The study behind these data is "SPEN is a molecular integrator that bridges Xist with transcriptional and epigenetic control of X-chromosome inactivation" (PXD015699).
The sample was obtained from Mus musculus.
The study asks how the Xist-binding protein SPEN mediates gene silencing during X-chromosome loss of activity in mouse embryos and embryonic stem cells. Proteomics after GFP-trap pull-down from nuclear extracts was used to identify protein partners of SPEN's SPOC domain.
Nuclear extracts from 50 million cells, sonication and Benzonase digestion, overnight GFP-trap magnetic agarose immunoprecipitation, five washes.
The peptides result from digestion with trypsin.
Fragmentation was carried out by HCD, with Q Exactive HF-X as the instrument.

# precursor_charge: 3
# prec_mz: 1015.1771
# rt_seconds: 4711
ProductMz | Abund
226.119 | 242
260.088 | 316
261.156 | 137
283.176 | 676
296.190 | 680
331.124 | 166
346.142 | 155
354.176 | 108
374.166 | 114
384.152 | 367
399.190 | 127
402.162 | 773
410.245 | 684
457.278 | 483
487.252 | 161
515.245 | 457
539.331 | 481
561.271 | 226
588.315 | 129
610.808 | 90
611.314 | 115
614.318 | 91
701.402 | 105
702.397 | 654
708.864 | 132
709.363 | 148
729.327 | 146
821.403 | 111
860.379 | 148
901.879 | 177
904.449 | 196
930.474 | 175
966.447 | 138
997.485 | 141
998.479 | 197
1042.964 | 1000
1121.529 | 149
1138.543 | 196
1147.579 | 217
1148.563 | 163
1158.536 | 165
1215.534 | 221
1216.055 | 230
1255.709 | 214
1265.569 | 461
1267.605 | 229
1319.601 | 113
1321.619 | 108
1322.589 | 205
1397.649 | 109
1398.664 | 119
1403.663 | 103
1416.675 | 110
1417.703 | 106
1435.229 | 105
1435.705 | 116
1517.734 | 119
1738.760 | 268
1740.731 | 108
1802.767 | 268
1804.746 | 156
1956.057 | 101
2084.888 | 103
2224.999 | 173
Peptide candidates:
1. QTYGNTREPLLENLTSEYDLDLFRR [60%]
Neutral mass: 3042.509 Da
Matched peaks: y(6)^2+ (410.245), y(4)^2+ (296.190), b(9)-H2O^2+ (515.245), b(19) (2224.999), y(11)-NH3 iso1 (1398.664), b(7) (821.403), y(11)-NH3 (1397.649), b(24)^2+ (1435.229)